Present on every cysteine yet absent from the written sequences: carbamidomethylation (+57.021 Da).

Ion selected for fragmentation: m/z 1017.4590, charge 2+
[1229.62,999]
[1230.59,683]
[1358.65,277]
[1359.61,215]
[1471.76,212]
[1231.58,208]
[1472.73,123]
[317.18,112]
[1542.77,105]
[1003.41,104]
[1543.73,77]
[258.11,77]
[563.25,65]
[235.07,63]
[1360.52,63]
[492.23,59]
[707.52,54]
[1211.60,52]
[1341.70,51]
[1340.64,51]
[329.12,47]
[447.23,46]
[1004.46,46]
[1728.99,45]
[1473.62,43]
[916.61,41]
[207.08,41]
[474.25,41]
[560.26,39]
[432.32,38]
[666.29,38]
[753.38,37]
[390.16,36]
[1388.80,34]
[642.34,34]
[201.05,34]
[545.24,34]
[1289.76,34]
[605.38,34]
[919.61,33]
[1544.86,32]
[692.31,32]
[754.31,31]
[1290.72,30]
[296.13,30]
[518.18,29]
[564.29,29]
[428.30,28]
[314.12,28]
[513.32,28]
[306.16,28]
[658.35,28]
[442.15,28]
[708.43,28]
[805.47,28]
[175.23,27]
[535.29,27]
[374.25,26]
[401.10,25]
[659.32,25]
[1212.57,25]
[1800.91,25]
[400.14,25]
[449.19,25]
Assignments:
y1 +R: 175.23
y3 +AA: 317.18
y4 +D: 432.32
y6 +SF: 666.29
y7 +S: 753.38
y9 +SY: 1003.41
y11 +PE: 1229.62
y12 +E: 1358.65
y13 +L: 1471.76
y14 +A: 1542.77
b2 +AY: 235.07
b3 +A: 306.16
b5 +GE: 492.23
b6 +A: 563.25
b8 +LE: 805.47
y11-18: 1211.60
b5-18: 474.25
b6-18: 545.24
b7-18: 658.35
a2: 207.08
a6: 535.29
b6 13C: 564.29
y9 13C: 1004.46
y11 13C: 1230.59
y12 13C: 1359.61
y13 13C: 1472.73
y14 13C: 1543.73
Candidate: AYAGEALEPESYSSFDAAR (near certain, 99%)
Elemental formula: C89H128N22O33
Share of listed intensity explained: 70%
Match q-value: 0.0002
Precursor neutral mass: 2032.903 Da

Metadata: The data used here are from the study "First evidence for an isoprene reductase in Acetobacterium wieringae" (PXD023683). Sample details: organism: enrichment culture (Acetobacterium wieringae and Comamonas sp.); material: cells; medium: H2/bicarbonate minimal medium; treatment: isoprene; time: 10 days. Protease used: trypsin. Instrument: Orbitrap Fusion Lumos (fragmentation by HCD). Fragment tolerance: 0.5 m/z.